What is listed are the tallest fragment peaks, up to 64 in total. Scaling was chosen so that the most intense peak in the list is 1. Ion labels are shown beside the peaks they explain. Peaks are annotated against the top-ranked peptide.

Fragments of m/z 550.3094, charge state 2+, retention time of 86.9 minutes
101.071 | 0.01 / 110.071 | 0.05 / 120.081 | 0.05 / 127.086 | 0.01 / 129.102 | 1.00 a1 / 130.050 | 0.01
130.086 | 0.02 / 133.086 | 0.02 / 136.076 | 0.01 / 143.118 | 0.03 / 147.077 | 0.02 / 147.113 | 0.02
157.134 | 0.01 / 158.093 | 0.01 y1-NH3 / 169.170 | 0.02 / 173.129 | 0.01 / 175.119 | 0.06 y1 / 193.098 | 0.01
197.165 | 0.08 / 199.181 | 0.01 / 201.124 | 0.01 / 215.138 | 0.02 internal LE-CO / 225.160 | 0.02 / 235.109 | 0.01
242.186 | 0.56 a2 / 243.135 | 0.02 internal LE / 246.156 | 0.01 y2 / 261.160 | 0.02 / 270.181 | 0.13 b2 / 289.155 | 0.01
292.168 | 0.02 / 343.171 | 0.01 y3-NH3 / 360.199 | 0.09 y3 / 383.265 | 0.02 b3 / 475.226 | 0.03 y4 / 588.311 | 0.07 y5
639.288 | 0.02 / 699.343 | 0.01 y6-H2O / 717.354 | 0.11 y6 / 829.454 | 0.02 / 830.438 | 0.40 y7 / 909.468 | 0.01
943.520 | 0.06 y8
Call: [Carbamidomethyl]-VILEIDNAR
Probability correct: 85%
Could also be: none of these (prob. 15%)
PTMs: carbamidomethylation on the N-terminus | Monoisotopic mass: 1098.6033 Da | Intensity explained: 83% | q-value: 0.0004

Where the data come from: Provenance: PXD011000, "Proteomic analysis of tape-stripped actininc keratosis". Taxon: Homo sapiens. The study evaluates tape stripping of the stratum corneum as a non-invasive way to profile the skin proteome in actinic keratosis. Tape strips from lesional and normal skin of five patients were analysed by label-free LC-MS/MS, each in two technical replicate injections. Recorded for this sample: material: skin stratum corneum (tape strip); clinical group: actinic keratosis lesion. Enzyme used for proteolysis: trypsin. The spectra come from Q Exactive, and fragmentation was by HCD.